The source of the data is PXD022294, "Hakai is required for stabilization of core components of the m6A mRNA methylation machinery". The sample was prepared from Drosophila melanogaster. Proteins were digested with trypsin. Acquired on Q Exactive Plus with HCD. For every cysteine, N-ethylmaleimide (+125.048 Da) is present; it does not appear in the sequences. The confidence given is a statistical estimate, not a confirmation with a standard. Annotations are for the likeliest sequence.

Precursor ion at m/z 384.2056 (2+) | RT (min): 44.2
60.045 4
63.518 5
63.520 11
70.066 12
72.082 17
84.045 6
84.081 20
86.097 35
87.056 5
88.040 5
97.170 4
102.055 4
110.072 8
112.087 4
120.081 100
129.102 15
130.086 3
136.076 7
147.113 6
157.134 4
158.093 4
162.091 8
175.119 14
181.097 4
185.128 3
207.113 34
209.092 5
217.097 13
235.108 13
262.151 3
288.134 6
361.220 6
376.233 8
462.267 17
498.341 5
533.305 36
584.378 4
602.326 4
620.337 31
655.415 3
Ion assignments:
60.045  Imm-S
72.082  Imm-V
112.087  Imm-R-NH3
120.081  Imm-F
158.093  y1-NH3+
175.119  y1+
207.113  a2+
217.097  b2-H2O+
235.108  b2+
262.151  y2+
288.134  b3-H2O+
361.220  y3+
462.267  y4+
533.305  y5+
602.326  y6-H2O+
620.337  y6+
Interpretation: FSATVSR
ID confidence: 99%
Mods: none
Theoretical neutral mass: 766.3974 Da
Precursor mass error: -0.9 ppm
Explained intensity: 62%
Bonds covered: 6 of 6
Taxon: Drosophila melanogaster
Order taken from the database: none